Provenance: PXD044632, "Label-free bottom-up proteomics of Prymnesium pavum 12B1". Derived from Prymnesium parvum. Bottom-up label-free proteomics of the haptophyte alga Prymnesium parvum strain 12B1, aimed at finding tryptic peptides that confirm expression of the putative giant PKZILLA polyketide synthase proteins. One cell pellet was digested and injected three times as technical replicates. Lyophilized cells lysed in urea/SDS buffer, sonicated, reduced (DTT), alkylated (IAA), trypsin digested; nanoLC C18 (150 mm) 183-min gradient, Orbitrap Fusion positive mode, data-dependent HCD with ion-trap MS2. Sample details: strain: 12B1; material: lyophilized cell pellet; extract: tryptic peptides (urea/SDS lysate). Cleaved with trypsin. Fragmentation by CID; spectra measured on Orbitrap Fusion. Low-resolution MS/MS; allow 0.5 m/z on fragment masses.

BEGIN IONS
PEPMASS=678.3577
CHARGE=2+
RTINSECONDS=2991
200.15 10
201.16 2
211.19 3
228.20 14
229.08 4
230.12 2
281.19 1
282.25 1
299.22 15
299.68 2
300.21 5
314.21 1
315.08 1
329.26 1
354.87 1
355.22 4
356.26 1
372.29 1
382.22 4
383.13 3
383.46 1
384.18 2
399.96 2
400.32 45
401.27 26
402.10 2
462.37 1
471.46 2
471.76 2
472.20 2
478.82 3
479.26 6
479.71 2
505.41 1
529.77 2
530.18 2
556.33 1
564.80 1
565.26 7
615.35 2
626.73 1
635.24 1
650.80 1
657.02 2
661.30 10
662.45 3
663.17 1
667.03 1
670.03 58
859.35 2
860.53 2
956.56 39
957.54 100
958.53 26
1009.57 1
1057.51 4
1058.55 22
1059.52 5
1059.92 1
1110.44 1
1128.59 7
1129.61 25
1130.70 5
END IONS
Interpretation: NIATPPTGDQITK
How sure: probable, 90%
Lower-ranked matches: none close
Mods: none; Theoretical neutral mass: 1354.7092 Da; Precursor error: -6.2 ppm; Matched intensity: 32%; Bonds covered: 4 of 12; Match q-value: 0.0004; Source protein: CHK kinase-like domain-containing protein (AB1Y20_002776, A0AB34JC41); Residues: 87-99; Measured neutral mass: 1354.701 Da; Order not fixed by the main ion series: N1-I2, P5-T7, G8-K13
Fragment annotation: 400.32 -> b4, 956.56 -> y9, 299.22 -> b3, 228.20 -> b2, 200.15 -> a2, 661.30 -> y6, 1128.59 -> y11, 479.26 -> b5-H2O, 1057.51 -> y10, 382.22 -> b4-H2O, 478.82 -> y9++, 662.45 -> y6 iso1, 211.19 -> b2-NH3